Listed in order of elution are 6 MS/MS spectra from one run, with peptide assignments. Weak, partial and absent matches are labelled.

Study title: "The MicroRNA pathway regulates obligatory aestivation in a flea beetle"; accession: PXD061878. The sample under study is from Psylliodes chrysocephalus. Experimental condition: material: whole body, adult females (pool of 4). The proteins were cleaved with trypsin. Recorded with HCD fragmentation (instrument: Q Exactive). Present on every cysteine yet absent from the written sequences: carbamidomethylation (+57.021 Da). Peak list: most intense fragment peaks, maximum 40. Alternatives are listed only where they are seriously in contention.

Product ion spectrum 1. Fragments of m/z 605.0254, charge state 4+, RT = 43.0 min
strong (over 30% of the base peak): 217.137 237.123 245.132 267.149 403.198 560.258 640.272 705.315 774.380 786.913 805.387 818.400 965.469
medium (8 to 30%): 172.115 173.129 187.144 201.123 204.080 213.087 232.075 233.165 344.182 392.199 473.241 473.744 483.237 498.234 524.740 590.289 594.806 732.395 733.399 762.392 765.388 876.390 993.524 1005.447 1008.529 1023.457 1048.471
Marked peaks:
| m/z | ion |
|---|---|
| 267.149 | a2 |
| 403.198 | y7²⁺ |
| 524.740 | y10²⁺ |
| 560.258 | y11²⁺ |
| 640.272 | y12²⁺ |
| 805.387 | y7 |
| 876.390 | b7 |
| 1005.447 | b8-H2O |
| 1023.457 | b8 |
| 1048.471 | y10 |
ID: FFELHDSFICAGGEPGKDTCK as its M+2 isotope (prob. 90%)
Modified residues: only the fixed ones
Calculated monoisotopic mass: 2414.0671 Da
Bonds covered: 6 of 20
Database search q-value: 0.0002
Protein's organism: Psylliodes chrysocephalus

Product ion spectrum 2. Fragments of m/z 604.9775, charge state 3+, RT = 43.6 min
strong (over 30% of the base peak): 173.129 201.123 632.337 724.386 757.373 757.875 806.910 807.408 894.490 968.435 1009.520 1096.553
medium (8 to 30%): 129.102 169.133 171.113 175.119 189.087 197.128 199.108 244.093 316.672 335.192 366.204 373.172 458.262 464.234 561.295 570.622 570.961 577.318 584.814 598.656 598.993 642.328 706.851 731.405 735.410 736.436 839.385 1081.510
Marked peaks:
| m/z | ion |
|---|---|
| 171.113 | a2 |
| 175.119 | y1 |
| 199.108 | b2 |
| 570.622 | y15³⁺ |
| 570.961 | y15³⁺+i |
| 584.814 | y10²⁺ |
| 642.328 | y11²⁺ |
| 706.851 | y12²⁺ |
| 757.373 | y13²⁺ |
| 757.875 | y13²⁺+i |
| 806.910 | y14²⁺ |
| 807.408 | y14²⁺+i |
ID: TPVTEDSFGFLTANRR as its M+2 isotope (prob. 90%)
Modified residues: none
Calculated monoisotopic mass: 1809.9010 Da
Bonds covered: 7 of 15
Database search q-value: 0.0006
Protein's organism: Psylliodes chrysocephalus

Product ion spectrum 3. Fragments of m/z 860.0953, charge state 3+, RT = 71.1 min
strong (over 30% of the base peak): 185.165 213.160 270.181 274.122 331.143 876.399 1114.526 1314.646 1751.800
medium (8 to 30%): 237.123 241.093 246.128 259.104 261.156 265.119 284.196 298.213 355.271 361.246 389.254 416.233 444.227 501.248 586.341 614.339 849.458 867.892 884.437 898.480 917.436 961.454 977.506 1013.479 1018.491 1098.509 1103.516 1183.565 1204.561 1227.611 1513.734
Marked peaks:
| m/z | ion |
|---|---|
| 185.165 | a2 |
| 213.160 | b2 |
| 246.128 | internal-IC-CO |
| 261.156 | y2 |
| 270.181 | b3 |
| 274.122 | internal-IC |
| 284.196 | internal-LGI |
| 331.143 | internal-GIC |
| 389.254 | y3 |
| 444.227 | internal-GICL |
| 867.892 | y14-NH3²⁺ |
| 876.399 | y14²⁺ |
| 917.436 | y7 |
| 961.454 | y16²⁺ |
| 1103.516 | y8 |
| 1204.561 | y9 |
| 1751.800 | y14 |
ID: IVGICLGIPSESFTWSYYDKNK as its M+1 isotope (prob. 90%)
Modified residues: only the fixed ones
Calculated monoisotopic mass: 2576.2621 Da
Bonds covered: 9 of 21
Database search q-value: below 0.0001
Protein's organism: Psylliodes chrysocephalus

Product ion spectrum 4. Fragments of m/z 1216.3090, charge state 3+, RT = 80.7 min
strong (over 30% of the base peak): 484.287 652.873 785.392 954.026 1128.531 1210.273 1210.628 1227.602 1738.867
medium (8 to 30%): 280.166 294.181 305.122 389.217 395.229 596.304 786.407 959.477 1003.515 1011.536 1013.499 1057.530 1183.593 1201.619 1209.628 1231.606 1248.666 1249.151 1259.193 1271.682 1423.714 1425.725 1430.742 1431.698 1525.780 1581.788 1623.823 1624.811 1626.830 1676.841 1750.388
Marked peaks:
| m/z | ion |
|---|---|
| 294.181 | y2 |
| 395.229 | y3 |
| 484.287 | b4 |
| 596.304 | y5 |
| 652.873 | y12²⁺ |
| 785.392 | b6 |
| 954.026 | y18²⁺ |
| 1011.536 | y19²⁺ |
| 1013.499 | b8 |
| 1128.531 | b9 |
| 1209.628 | precursor-H2O³⁺ |
| 1227.602 | b10 |
| 1249.151 | b22²⁺ |
| 1259.193 | y24²⁺ |
| 1423.714 | b12 |
| 1430.742 | y27²⁺ |
| 1623.823 | b14 |
| 1738.867 | b15 |
ID: VRIDWDVEDVPVTVN(+0.98)GLGFIDRPLAATVSNTFK as its M+2 isotope (prob. 90%)
Modified residues: deamidation on N15
Calculated monoisotopic mass: 3643.8886 Da
Bonds covered: 13 of 32
Protein's organism: Psylliodes chrysocephalus

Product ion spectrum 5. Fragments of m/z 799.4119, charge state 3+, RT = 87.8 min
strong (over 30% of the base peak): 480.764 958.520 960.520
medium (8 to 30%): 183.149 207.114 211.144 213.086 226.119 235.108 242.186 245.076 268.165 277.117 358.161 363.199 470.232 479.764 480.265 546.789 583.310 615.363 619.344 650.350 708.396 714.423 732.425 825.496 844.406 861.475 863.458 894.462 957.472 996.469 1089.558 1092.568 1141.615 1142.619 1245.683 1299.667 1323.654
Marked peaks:
| m/z | ion |
|---|---|
| 213.086 | b2-H2O |
| 470.232 | b5-H2O |
| 479.764 | y9-H2O²⁺ |
| 480.265 | y9-H2O²⁺+i |
| 583.310 | b6-H2O |
| 619.344 | y6 |
| 714.423 | y7-H2O |
| 732.425 | y7 |
| 844.406 | b8 |
| 957.472 | b9 |
| 958.520 | y9-H2O |
ID: ETGSILQDIVSFEPM(+15.99)IQSVASK as its M+1 isotope (prob. 55%) or another sequence or form (prob. 45%)

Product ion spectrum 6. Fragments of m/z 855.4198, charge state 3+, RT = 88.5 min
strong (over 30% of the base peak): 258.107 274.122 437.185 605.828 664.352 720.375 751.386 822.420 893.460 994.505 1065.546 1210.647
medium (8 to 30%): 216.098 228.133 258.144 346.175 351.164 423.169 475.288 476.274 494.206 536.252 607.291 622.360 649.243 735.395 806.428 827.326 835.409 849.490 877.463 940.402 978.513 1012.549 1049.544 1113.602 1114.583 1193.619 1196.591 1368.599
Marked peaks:
| m/z | ion |
|---|---|
| 216.098 | b3 |
| 258.144 | y2-NH3 |
| 475.288 | y4 |
| 605.828 | y10²⁺ |
| 622.360 | y5 |
| 827.326 | b8 |
| 849.490 | y7 |
| 940.402 | b9 |
| 1012.549 | y8 |
| 1113.602 | y9 |
| 1193.619 | y10-NH3 |
| 1210.647 | y10 |
ID: TGGYEGFDLLNWPTYNLFSLQK as its M+1 isotope (prob. 70%) or TGGYEGFDLLN(+0.98)WPTYNLFSLQK (prob. 15%)
Protein's organism: Psylliodes chrysocephalus